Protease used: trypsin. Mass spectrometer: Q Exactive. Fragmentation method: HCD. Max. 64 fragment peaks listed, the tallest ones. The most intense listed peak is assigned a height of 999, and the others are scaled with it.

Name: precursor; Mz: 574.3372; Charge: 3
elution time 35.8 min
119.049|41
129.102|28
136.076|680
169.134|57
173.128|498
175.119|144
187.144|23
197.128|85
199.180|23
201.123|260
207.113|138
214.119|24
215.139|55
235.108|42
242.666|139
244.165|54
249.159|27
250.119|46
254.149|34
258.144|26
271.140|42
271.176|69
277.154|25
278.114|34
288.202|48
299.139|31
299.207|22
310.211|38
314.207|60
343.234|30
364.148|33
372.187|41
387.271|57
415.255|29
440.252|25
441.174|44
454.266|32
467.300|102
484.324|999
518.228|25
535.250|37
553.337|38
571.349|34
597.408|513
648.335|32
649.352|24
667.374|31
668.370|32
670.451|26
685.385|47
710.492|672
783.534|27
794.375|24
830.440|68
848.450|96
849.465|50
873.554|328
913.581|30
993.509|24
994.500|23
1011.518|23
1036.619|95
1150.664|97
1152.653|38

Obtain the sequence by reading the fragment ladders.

From precursor m/z 574.3372 and charge 3+, the neutral mass comes to 1719.990 Da.

Reading the y ions from the C-terminus, with water plus a proton (19.018) as the start:
y1 175.119: +156.101 = R
y2 288.202: +113.083 = L/I
y3 387.271: +99.069 = V
y4 484.324: +97.053 = P
y5 597.408: +113.084 = L/I
y6 710.492: +113.084 = L/I
y7 873.554: +163.062 = Y
y8 1036.619: +163.065 = Y
y9 1150.664: +114.045 = N
From the final y ion to the whole peptide (MH+): 570.33 = residues not identified by this step

b-ion series, N-terminus onward, starting at 1.007 (a proton):
b2 201.123: +200.116 = a gap that could be L/I + S, or T + V
b3 314.207: +113.084 = L/I
b4 415.255: +101.048 = T
b 571.349: +156.094 = a gap that could be R, or G + V
b 685.385: +114.036 = N
b 848.450: +163.065 = Y
b 1011.518: +163.068 = Y

That gives <200.116>LT<156.094>NYYLLPVLR; these steps do not settle the rest. Mass does not tell L from I, so L stands for either.

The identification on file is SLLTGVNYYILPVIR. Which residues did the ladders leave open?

200.116 Da is SL, whose residues add up to 200.116.
156.094 Da is GV, whose residues add up to 156.090.
Calculated mass 1719.992 Da; observed 1719.990 Da.

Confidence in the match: 99%
Identified fragments: imm(Y) at 136.076; int(PV-CO) at 169.134; a2 at 173.128; y1 at 175.119; int(LT-CO) at 187.144; int(PV) at 197.128; b2 at 201.123; int(VN) at 214.119; int(LT) at 215.139; y4++ at 242.666; int(YI-CO) at 249.159; int(NY-CO) at 250.119; int(TGV) at 258.144; int(GVN) at 271.140; y2-NH3 at 271.176; int(YI) at 277.154; int(NY) at 278.114; y2 at 288.202; y5++ at 299.207; int(LPV) at 310.211; b3 at 314.207; int(TGVN) at 372.187; y3 at 387.271; b4 at 415.255; int(NYY) at 441.174; b5-H2O at 454.266; y4-NH3 at 467.300; y4 at 484.324; b6-H2O at 553.337; b6 at 571.349; y5 at 597.408; b7-H2O at 667.374; b7 at 685.385; y6 at 710.492; b8-H2O at 830.440; b8 at 848.450; y7 at 873.554; b9-H2O at 993.509; b9 at 1011.518; y8 at 1036.619; y9 at 1150.664